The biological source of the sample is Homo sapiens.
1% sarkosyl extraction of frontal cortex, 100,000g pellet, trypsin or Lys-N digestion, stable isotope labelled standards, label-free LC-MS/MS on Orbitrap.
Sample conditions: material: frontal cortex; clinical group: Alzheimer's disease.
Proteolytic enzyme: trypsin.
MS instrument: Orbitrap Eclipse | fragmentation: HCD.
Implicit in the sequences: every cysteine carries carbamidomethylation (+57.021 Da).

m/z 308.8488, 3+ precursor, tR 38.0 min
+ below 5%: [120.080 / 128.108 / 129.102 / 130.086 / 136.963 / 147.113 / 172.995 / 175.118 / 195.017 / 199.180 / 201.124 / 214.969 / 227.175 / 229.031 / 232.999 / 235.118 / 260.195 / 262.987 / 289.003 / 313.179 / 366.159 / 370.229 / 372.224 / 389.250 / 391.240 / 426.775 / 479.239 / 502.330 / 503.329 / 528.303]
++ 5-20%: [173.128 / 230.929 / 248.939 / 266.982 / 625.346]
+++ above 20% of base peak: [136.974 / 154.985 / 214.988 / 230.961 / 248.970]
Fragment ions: 129.102: y1-H2O, 130.086: y1-NH3, 147.113: y1, 173.128: a2, 201.124: b2, 260.195: y2, 313.179: y5^2, 391.240: y3, 528.303: y4, 625.346: y5
Peptide: VTVPHMIK (90%)
Molecular formula: C42H73N11O10S
Theoretical neutral mass: 923.5263 Da
Error: -1.8 ppm
Explained intensity: 7%
Protein match: Ras-specific guanine nucleotide-releasing factor 2 (RASGRF2, O14827)
Protein positions: 606-613